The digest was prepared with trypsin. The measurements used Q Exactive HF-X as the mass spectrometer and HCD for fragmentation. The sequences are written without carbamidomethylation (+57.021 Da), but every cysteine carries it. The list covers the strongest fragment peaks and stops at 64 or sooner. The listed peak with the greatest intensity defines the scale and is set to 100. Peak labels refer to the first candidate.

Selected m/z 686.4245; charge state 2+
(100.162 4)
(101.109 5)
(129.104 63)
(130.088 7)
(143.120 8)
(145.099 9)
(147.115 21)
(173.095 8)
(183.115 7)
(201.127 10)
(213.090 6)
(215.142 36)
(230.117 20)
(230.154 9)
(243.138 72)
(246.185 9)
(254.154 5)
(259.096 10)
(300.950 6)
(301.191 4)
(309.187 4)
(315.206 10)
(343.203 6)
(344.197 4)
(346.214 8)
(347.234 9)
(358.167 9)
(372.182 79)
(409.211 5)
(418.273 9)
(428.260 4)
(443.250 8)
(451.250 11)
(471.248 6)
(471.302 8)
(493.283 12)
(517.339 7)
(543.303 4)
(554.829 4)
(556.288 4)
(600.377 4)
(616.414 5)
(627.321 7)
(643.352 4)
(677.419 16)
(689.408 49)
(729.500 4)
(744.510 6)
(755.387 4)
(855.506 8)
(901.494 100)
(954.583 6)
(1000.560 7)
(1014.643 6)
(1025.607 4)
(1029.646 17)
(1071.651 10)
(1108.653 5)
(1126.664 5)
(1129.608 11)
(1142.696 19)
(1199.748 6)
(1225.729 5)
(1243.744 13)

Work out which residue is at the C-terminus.
Lysine, symbol K.

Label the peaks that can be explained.
101.11: a1, 129.10: y1-H2O, 130.09: y1-NH3, 147.12: y1, 230.12: TAG internal, 230.15: b2, 246.19: y2, 301.19: b3, 343.20: TAGI internal, 347.23: y3, 418.27: y4, 428.26: b9++, 471.30: b5, 517.34: y5, 554.83: b12-H2O++, 616.41: y6, 643.35: b7, 677.42: precursor-H2O++, 729.50: y7, 855.51: b9, 954.58: b10, 1014.64: y10, 1025.61: b11, 1071.65: y11, 1108.65: b12-H2O, 1126.66: b12, 1142.70: y12, 1225.73: b13, 1243.74: y13

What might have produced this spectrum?
- KTAGIGDIVVATVK, 99%
Probably co-isolated: IEEVPDPVFAQK, 2+, precursor 686.37. Ions: 243.14: b2, 346.21: y3, 372.18: b3, 493.28: y4, 689.41: y6, 901.49: y8, 1000.56: y9, 1129.61: y10